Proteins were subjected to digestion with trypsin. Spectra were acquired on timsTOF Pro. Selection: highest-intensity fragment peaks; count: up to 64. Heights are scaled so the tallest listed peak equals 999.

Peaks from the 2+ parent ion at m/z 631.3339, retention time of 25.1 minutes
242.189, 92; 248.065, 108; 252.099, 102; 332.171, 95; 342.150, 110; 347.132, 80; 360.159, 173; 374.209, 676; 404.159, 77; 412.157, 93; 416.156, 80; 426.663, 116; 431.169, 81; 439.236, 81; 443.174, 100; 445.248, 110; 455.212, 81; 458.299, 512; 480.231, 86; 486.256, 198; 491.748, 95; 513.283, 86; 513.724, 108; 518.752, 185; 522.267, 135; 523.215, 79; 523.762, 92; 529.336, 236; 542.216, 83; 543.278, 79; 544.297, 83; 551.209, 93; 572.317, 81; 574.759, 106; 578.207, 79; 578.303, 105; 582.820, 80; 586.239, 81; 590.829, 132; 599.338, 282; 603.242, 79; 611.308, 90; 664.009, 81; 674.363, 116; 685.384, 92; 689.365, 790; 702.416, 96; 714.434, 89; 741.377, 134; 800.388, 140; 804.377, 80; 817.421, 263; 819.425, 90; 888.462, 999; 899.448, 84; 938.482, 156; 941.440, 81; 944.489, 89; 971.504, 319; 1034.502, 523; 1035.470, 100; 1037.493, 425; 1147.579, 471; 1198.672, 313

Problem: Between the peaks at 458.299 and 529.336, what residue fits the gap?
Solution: For a gap of 71.037, the match is alanine (A), with residue mass 71.037.

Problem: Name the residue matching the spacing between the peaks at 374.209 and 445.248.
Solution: The separation is 71.039, consistent with alanine (A) at residue mass 71.037.

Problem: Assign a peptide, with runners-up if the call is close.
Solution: LLM(ox)AQC(cam)APTIK, confident

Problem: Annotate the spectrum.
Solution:
y4: 458.30
y5: 529.34
y6: 689.37
y7: 817.42
y8: 888.46
b3: 374.21
b4: 445.25
b7: 804.38
y7-NH3: 800.39
y9-CH4SO: 971.50
b9-CH4SO: 938.48
precursor-CH4SO++: 599.34
internal AQC(cam)A: 431.17

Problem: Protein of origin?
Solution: GabD, succinate-semialdehyde dehydrogenase (gabD, Q57BN6), residues 241 to 251.

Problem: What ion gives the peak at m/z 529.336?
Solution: m/z 529.336 is y5: the last 5 residues (APTIK), charge 1+.

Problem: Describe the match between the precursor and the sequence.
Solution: The deviation from the calculated m/z of 631.3358 is -3.0 ppm.

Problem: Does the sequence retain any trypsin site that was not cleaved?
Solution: Zero.